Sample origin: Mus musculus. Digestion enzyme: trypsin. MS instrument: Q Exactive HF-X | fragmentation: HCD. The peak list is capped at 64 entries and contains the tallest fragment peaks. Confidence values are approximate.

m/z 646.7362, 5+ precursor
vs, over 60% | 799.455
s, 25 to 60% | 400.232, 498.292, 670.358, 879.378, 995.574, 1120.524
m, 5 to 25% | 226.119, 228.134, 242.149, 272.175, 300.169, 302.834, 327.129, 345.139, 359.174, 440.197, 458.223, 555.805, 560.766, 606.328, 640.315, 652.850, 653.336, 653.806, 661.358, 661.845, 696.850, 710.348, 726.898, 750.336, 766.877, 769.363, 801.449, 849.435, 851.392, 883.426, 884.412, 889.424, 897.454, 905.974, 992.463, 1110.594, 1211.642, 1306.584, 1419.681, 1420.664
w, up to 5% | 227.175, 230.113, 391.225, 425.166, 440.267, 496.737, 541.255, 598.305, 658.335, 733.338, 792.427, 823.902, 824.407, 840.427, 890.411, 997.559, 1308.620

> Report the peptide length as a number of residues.
26 residues.

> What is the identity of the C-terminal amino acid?
Lysine (K)

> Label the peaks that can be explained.
440.267 y3 +RHK | 799.455 y6 +PYV | 400.232 y6(2+) | 995.574 y8 +PV | 498.292 y8(2+) | 1110.594 y9 +D | 555.805 y9(2+) | 1211.642 y10 +T | 606.328 y10(2+) | 670.358 y11(2+) +Q | 726.898 y12(2+) +I | 792.427 y13(2+) +M | 849.435 y14(2+) +N | 905.974 y15(2+) +L | 750.336 b6 | 879.378 b7 +E | 440.197 b7(2+) | 992.463 b8 +L | 496.737 b8(2+) | 1120.524 b9 +Q | 560.766 b9(2+) | 1306.584 b10 +W | 653.806 b10(2+) | 1419.681 b11 +L | 710.348 b11(2+) | 766.877 b12(2+) +L | 823.902 b13(2+) +N | 889.424 b14(2+) +M | 661.358 y11-18(2+) | 661.845 y11-17(2+) | 840.427 y14-18(2+) | 897.454 y15-17(2+) | 227.175 LL internal | 228.134 LN internal | 230.113 QT internal | 242.149 LQ internal | 272.175 WL-28 internal | 300.169 WL internal | 327.129 QTD-18 internal | 345.139 QTD internal | 359.174 LNM internal | 458.223 IQTD internal | 824.407 b13(2+) iso1

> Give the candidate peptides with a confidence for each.
VDRSYEELQWLLNMIQTDPVPYVRHK (almost certain)